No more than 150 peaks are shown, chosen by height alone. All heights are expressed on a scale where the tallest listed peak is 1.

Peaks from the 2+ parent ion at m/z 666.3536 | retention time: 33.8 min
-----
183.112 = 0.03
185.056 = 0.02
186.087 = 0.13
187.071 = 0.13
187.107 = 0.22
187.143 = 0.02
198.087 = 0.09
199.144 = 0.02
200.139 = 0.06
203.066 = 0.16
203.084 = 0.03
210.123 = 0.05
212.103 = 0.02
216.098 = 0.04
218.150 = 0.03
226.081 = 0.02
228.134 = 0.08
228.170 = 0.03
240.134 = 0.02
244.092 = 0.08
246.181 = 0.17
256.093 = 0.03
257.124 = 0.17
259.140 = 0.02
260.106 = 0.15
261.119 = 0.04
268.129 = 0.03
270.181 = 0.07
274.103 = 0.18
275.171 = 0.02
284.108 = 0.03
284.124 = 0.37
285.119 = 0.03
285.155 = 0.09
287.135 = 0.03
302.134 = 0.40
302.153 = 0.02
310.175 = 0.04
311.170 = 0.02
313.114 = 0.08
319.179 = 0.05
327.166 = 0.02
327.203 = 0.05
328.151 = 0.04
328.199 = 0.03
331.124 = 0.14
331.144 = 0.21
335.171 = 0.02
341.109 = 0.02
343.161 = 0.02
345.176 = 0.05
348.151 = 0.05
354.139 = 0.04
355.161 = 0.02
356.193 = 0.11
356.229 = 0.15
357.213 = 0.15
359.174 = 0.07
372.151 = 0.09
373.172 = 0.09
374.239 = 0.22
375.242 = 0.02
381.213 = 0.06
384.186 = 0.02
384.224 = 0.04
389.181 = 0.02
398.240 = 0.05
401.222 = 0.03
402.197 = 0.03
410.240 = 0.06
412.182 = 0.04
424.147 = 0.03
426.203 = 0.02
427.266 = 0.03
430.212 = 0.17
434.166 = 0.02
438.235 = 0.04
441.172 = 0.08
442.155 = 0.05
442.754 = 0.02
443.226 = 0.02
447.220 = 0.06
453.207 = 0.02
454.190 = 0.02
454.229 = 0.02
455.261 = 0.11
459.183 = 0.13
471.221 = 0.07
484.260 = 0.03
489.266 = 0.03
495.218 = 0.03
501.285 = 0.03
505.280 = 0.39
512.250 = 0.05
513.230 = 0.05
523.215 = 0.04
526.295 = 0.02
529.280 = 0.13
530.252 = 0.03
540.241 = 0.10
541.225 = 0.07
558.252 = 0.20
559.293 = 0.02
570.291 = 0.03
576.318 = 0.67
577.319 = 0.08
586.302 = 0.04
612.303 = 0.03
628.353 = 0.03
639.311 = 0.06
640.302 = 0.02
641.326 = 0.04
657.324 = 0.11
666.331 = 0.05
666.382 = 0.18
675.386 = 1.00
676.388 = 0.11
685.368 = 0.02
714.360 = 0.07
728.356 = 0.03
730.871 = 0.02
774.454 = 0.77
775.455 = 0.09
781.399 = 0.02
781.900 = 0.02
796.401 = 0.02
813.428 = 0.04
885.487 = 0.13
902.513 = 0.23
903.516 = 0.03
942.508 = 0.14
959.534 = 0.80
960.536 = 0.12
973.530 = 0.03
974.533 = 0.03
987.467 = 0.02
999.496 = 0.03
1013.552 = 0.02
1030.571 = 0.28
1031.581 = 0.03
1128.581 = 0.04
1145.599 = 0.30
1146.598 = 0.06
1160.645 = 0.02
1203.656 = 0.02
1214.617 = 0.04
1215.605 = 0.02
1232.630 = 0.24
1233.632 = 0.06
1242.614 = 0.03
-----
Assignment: VSDAGQVVAMQVK (0.99)
Modified residues: none | Chemical formula: C56H98N16O19S | Precursor error: +0.9 ppm | Intensity explained: 76% | Bond coverage: 11 of 12 | Species: Chlorobaculum tepidum
Fragment assignments:
- 185.056: SD-H2O internal
- 186.087: GQ internal
- 187.071: DA internal
- 187.107: b2
- 199.144: VV internal
- 200.139: QV-CO internal
- 203.066: SD internal
- 203.084: AM internal
- 228.134: QV internal
- 228.170: y2-H2O
- 244.092: DAG internal
- 246.181: y2
- 256.093: SDA-H2O internal
- 257.124: AGQ internal
- 260.106: MQ internal
- 270.181: VVA internal
- 274.103: SDA internal
- 284.124: b3-H2O
- 285.155: GQV internal
- 302.134: b3
- 302.153: VAM internal
- 331.124: SDAG internal
- 331.144: AMQ internal
- 345.176: a4
- 355.161: b4-H2O
- 356.193: AGQV internal
- 356.229: y3-H2O
- 357.213: y3-NH3
- 359.174: MQV internal
- 372.151: DAGQ internal
- 373.172: b4
- 374.239: y3
- 375.242: y3 M+1
- 384.224: GQVV internal
- 398.240: QVVA internal
- 401.222: VVAM internal
- 412.182: b5-H2O
- 430.212: VAMQ internal
- 505.280: y4
- 540.241: b6-H2O
- 541.225: b6-NH3
- 558.252: b6
- 559.293: y5-NH3
- 576.318: y5
- 577.319: y5 M+1
- 639.311: b7-H2O
- 657.324: b7
- 675.386: y6
- 676.388: y6 M+1
- 774.454: y7
- 775.455: y7 M+1
- 885.487: y8-NH3
- 902.513: y8
- 903.516: y8 M+1
- 942.508: y9-NH3
- 959.534: y9
- 960.536: y9 M+1
- 1013.552: y10-NH3
- 1030.571: y10
- 1031.581: y10 M+1
- 1128.581: y11-NH3
- 1145.599: y11
- 1146.598: y11 M+1
- 1214.617: y12-H2O
- 1215.605: y12-NH3
- 1232.630: y12
- 1233.632: y12 M+1
Probably co-isolated: VLNQDADVEYDLDKTQK, charge 3, m/z 665.33; its peaks: y2 275.171, b3 327.203, b4 455.261, b5 570.291, b6 641.326

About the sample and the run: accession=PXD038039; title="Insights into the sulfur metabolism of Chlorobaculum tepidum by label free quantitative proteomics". This one is from Chlorobaculum tepidum TLS. Protease: trypsin. Frag. method: HCD.